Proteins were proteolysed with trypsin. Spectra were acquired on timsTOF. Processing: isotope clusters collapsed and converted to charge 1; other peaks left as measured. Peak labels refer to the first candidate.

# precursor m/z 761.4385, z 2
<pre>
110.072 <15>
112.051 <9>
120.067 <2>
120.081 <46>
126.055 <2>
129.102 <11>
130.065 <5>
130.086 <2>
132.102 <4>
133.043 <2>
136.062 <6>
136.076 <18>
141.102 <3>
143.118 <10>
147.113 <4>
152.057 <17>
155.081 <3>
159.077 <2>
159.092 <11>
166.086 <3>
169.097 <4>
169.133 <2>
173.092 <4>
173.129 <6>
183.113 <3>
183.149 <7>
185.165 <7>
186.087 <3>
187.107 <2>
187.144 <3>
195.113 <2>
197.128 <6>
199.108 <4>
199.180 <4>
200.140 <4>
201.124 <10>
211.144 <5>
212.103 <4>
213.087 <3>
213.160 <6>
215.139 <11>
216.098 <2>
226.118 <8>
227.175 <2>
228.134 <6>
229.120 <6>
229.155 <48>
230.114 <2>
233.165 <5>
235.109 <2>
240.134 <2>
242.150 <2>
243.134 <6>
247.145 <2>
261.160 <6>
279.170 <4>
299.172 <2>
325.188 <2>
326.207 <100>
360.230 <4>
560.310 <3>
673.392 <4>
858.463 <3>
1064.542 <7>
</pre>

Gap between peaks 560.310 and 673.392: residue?
Subtraction gives 113.082, which matches the residue mass of leucine or isoleucine (L/I) (113.084).

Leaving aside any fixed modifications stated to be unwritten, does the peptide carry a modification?
None.

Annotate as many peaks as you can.
326.21 -> y3 | 229.16 -> y2 | 120.08 -> immonium F | 201.12 -> int VE-CO | 226.12 -> int GPA | 261.16 -> b2 | 229.12 -> int VE | 233.17 -> a2 | 211.14 -> y2-H2O | 169.10 -> int PA | 132.10 -> y1 | 673.39 -> b6 | 360.23 -> b3 | 560.31 -> b5 | 141.10 -> int PA-CO | 155.08 -> int GP | 186.09 -> int GQ | 299.17 -> int LGQ | 247.15 -> int FV | 242.15 -> int QI | 195.11 -> int PP

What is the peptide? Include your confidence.
- LFVEALGQIGPAPPL, near certain, 99%